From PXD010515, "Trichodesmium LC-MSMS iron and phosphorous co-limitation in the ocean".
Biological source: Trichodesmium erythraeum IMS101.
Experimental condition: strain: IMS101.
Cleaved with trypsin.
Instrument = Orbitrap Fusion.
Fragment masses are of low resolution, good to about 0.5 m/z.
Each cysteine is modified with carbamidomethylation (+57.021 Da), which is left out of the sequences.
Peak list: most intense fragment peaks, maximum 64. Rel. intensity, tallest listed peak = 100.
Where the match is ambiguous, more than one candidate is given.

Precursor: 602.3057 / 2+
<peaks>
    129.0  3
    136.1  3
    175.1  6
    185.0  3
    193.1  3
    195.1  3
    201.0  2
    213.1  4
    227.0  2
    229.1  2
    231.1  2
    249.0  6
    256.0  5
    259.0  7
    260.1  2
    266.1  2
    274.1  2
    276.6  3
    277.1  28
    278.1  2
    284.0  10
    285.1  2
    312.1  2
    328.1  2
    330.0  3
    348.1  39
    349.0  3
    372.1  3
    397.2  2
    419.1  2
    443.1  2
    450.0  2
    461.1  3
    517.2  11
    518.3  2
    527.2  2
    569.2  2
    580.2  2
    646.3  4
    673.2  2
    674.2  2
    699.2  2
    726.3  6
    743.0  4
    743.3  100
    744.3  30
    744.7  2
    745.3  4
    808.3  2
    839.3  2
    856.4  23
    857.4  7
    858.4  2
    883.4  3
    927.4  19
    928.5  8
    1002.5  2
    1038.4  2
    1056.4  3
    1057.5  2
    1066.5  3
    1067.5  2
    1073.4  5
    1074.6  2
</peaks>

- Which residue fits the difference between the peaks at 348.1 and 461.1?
  The gap equals 113.0 and corresponds to leucine or isoleucine (L/I), which has a residue mass of 113.1.

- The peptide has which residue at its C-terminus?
  Arginine [R].

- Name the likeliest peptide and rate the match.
  M(ox)EALPETLQR
Posterior probability: 0.99

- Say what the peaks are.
  175.1 is y1 | 249.0 is a2 | 259.0 is b2-H2O | 277.1 is b2 | 330.0 is b3-H2O | 348.1 is b3 | 372.1 is y6^2 | 461.1 is b4 | 517.2 is y4 | 518.3 is y4 13C | 646.3 is y5 | 726.3 is y6-NH3 | 743.3 is y6 | 744.3 is y6 13C | 856.4 is y7 | 857.4 is y7 13C | 883.4 is b8-H2O | 927.4 is y8 | 928.5 is y8 13C

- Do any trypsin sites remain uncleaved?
  None.

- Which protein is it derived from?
  3-oxoacyl-[acyl-carrier-protein] reductase (Tery_3438, Q10YZ3), residues 1 to 10.